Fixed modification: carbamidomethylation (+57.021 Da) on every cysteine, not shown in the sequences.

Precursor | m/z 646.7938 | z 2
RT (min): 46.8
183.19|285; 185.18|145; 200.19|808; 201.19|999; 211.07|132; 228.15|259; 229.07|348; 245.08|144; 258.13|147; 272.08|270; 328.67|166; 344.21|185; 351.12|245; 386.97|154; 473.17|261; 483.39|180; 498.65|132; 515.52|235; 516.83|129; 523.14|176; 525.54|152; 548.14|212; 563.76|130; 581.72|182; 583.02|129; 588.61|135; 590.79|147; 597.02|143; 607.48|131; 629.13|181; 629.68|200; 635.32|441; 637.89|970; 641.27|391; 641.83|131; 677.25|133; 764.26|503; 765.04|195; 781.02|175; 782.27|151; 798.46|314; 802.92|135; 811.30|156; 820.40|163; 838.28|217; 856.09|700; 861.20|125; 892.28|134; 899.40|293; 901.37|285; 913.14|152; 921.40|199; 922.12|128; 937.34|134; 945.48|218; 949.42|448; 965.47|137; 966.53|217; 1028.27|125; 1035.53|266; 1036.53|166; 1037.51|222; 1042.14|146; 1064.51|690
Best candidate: DLDGQESMIER
Probability correct: 0.99
PTMs: none
Formula: C51H85N15O22S
Theoretical neutral mass: 1291.5714 Da
Mass error: +1.2 ppm
Share of listed intensity explained: 32%
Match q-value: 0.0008
Source protein: Ubiquitin carboxyl-terminal hydrolase 16 (Usp16, Q99LG0)
Neutral mass: 1291.573 Da
Order taken from the database: D1-L2, M8-R11
Peak identities: {"y4": 548.14, "y5": 635.32, "y6": 764.26, "y7": 892.28, "y8": 949.42, "y9": 1064.51, "b2": 229.07, "b3": 344.21, "b2-H2O": 211.07, "a2": 201.19, "precursor-H2O(2+)": 637.89}

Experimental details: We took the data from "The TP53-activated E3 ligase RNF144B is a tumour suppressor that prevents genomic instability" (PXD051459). Sample origin: Mus musculus. Sample details: material: oncogene-expressing (E1A, HRas G12V) mouse embryonic fibroblasts; genotype: control shRNA (Renilla); medium: DMEM with 10% FBS. The digesting enzyme was trypsin. Mass spectrometer Orbitrap Eclipse, fragmentation HCD. Fragment tolerance: 0.5 m/z.